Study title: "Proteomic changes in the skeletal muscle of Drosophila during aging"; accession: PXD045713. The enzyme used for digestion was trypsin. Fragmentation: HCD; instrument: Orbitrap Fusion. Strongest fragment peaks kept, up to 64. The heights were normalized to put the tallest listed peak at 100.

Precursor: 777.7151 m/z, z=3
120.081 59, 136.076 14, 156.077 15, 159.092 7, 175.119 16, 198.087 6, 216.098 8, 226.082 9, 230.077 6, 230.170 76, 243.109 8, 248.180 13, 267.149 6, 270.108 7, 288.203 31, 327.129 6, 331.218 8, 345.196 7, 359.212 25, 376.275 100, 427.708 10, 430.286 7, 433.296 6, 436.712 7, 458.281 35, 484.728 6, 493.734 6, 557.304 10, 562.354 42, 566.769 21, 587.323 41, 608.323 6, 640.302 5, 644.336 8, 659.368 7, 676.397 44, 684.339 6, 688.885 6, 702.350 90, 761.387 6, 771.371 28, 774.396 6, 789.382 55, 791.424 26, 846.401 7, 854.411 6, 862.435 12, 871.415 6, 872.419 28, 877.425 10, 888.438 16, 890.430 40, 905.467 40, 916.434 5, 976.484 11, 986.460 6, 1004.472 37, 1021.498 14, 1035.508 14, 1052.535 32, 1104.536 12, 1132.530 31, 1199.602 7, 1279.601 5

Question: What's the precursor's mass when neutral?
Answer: It comes to 2330.123 Da, via (m/z − 1.00728) × 3.

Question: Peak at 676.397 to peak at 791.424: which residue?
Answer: Observed 115.027, residue mass 115.027, matched to aspartate (D).

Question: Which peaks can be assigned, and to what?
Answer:
120.081: imm. F
159.092: imm. W
198.087: int. TN-18
216.098: int. TN
230.077: int. ND
230.170: intact tag
243.109: int. NQ
331.218: a_1
359.212: b_1
376.275: y_1
430.286: a_2
458.281: b_2
562.354: y_2
587.323: b_3
659.368: y_3-17
676.397: y_3
684.339: b_4-18
702.350: b_4
761.387: a_5
771.371: b_5-18
774.396: y_4-17
789.382: b_5
791.424: y_4
862.435: a_6
872.419: b_6-18
888.438: y_5-17
890.430: b_6
905.467: y_5
976.484: a_7
986.460: b_7-18
1004.472: b_7
1035.508: y_6-17
1052.535: y_6
1104.536: a_8
1132.530: b_8
1199.602: y_7
1279.601: b_9

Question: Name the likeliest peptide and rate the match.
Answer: (+229.16)-EVEDSTNQFFNDNWK(+229.16) (99%)

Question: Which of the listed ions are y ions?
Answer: y1, y2, y3, y4, y5, y6 and y7.